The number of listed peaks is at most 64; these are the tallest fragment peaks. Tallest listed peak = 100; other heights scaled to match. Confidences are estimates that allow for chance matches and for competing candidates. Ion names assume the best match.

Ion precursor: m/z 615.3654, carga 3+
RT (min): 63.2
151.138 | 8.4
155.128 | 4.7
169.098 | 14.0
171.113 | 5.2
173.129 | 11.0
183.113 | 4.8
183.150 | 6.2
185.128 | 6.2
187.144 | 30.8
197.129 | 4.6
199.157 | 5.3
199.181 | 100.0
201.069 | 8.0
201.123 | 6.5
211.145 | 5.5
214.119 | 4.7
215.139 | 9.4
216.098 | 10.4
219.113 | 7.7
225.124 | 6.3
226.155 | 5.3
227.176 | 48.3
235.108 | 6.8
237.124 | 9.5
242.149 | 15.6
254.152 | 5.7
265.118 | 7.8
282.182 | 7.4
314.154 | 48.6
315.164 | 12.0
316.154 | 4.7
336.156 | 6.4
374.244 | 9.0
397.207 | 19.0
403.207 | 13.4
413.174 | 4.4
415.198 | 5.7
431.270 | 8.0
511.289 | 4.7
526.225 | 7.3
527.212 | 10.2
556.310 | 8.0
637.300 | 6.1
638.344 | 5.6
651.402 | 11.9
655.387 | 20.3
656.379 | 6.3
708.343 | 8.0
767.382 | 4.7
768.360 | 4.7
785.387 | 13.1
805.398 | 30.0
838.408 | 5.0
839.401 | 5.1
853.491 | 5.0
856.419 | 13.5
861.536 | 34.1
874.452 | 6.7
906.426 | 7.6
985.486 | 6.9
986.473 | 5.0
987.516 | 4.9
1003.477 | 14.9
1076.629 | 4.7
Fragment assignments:
ion	m/z
y1	151.138
y6	651.402
y8	861.536
y8(2+)	431.270
y10	1076.629
b2	242.149
b5	556.310
b6	655.387
b2-NH3	225.124
b6-NH3	638.344
Best match: LQVTNVLSQPLTQATVK[+4.0251]
ID confidence: fairly confident
Molecular formula: C81H138[2H]4N22O26 | Monoisotopic mass: 1843.0717 Da | Mass error: +1.5 ppm | Intensity explained: 16% | Source protein: Dolichyl-diphosphooligosaccharide--protein glycosyltransferase subunit 2 (RPN2, P04844) | Taxon: Homo sapiens | Order not fixed by the main ion series: L1-Q2, V3-N5, S8-Q9, P10-L11, T12-V16

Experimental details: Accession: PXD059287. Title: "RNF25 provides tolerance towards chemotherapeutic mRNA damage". Origin (species): Homo sapiens. Recorded for this sample: strain: HAP1; material: cells; dose: 5 µM; time: 4 hours; extract: diGly (ubiquitin remnant) peptide enrichment. Proteolysis was carried out with trypsin. The measurements used Q Exactive Plus as the mass spectrometer and HCD for fragmentation.